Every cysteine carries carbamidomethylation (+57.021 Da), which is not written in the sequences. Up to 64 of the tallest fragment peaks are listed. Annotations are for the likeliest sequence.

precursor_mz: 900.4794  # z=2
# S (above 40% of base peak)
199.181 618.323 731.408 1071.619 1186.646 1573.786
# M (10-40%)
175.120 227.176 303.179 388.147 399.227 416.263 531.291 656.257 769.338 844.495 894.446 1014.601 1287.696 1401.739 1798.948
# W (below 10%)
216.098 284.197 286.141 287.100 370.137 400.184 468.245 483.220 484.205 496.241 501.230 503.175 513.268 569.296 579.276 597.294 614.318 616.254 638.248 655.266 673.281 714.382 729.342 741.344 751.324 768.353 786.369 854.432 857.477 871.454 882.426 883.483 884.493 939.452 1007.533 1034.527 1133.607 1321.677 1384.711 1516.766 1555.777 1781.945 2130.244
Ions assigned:
| m/z | ion |
|---|---|
| 1071.62 | y10 |
| 731.41 | y6 |
| 1186.65 | y11 |
| 618.32 | y5 |
| 1573.79 | y15 |
| 199.18 | a2 |
| 1287.70 | y12 |
| 416.26 | y3 |
| 844.50 | y7 |
| 1401.74 | y13 |
| 1014.60 | y9 |
| 227.18 | b2 |
| 175.12 | y1 |
| 769.34 | b8-NH3 |
| 531.29 | y4 |
| 399.23 | b4 |
| 303.18 | y2 |
| 388.15 | internal GDNT |
| 786.37 | b8 |
| 1555.78 | y15-H2O |
| 597.29 | b6-NH3 |
| 284.20 | b3 |
| 884.49 | y8-NH3 |
| 286.14 | internal LGD |
| 513.27 | b5 |
| 729.34 | b7 |
| 1516.77 | y14 |
| 496.24 | b5-NH3 |
| 939.45 | b10-NH3 |
| 882.43 | b9-NH3 |
| 614.32 | b6 |
| 400.18 | internal LGDN |
| 1384.71 | b14 |
| 768.35 | b8-H2O |
| 714.38 | y6-NH3 |
| 216.10 | internal NT |
| 287.10 | internal GDN |
Ranking:
#1 LLGDNTDGIGLLSDLQR: confident
Mods: none
Calculated mass: 1798.9425 Da
Error: +1.0 ppm
Protein's organism: Enterobacter cloacae
Neutral mass: 1798.944 Da
Order not fixed by the main ion series: I9-G10

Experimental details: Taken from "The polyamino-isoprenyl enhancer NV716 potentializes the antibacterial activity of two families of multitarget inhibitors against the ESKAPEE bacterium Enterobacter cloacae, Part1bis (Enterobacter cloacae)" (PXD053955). Biological source: Enterobacter cloacae. The digesting enzyme was trypsin. The mass spectrometer used for acquisition was Q Exactive Plus. Where isotope peaks gave a fragment's charge, it was converted to its singly charged m/z.